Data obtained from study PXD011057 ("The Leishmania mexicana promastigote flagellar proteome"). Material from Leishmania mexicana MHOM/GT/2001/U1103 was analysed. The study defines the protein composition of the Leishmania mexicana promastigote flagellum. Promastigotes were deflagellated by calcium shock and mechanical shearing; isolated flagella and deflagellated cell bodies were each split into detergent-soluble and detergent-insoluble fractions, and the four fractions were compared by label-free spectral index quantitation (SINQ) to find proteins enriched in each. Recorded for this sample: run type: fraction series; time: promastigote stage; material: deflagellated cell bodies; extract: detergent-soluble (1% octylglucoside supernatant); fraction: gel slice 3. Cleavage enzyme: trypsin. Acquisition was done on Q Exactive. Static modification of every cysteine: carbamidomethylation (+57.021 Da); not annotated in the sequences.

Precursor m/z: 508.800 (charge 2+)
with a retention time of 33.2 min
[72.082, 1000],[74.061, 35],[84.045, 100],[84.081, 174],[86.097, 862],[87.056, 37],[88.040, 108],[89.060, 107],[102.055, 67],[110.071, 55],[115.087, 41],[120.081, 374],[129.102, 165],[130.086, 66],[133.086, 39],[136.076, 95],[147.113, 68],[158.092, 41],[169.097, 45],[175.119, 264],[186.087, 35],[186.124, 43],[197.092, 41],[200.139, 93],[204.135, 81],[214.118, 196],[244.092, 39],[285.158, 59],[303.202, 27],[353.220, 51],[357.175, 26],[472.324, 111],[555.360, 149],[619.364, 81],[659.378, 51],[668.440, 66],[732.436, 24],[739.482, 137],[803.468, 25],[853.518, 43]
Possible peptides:
- VNALM(+15.99)AIIR 99%
Modified residues: oxidation on M5
Monoisotopic mass: 1015.5848 Da
Bond coverage: 5 of 8
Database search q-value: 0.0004
From protein: Coatomer subunit beta (LMXM_20_1350, E9AUS4)
Location: 44-52
Protein's organism: Leishmania mexicana
Neutral mass: 1015.585 Da
Order not fixed by the main ion series: V1-N2, A6-I8
Peak annotations: 72.082 V immonium; 86.097 L/I immonium; 87.056 N immonium; 158.092 y1-NH3; 175.119 y1; 186.087 int. NA; 186.124 a2; 197.092 b2-NH3; 214.118 b2; 285.158 b3; 472.324 y4; 555.360 y5-CH4SO; 619.364 y5; 668.440 y6-CH4SO; 732.436 y6; 739.482 y7-CH4SO; 803.468 y7; 853.518 y8-CH4SO